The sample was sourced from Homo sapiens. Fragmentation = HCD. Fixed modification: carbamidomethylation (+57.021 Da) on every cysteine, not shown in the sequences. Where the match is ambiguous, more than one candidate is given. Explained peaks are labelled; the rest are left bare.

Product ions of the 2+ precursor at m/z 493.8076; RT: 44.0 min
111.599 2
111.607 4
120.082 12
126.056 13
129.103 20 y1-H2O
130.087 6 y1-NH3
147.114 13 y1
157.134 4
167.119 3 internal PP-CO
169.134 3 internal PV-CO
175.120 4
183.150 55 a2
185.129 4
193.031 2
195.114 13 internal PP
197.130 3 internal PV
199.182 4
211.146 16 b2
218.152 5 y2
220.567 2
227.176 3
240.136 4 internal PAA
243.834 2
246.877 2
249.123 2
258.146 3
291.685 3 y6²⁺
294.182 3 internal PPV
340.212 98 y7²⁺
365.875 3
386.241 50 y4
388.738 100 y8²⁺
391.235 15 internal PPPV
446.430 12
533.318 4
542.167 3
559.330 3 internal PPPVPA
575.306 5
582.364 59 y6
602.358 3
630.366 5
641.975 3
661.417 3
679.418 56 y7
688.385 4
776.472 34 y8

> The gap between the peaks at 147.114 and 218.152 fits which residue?
Measured gap 71.038 versus residue mass 71.037: a match to alanine (A).

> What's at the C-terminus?
K (lysine).

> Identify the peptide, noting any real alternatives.
PIPPPVPAAK (99%)

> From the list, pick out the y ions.
y1, y2, y4, y6, y7 and y8.

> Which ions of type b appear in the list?
b2.

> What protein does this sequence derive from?
C2 domain-containing protein 2 (C2CD2, Q9Y426), residues 394 to 403.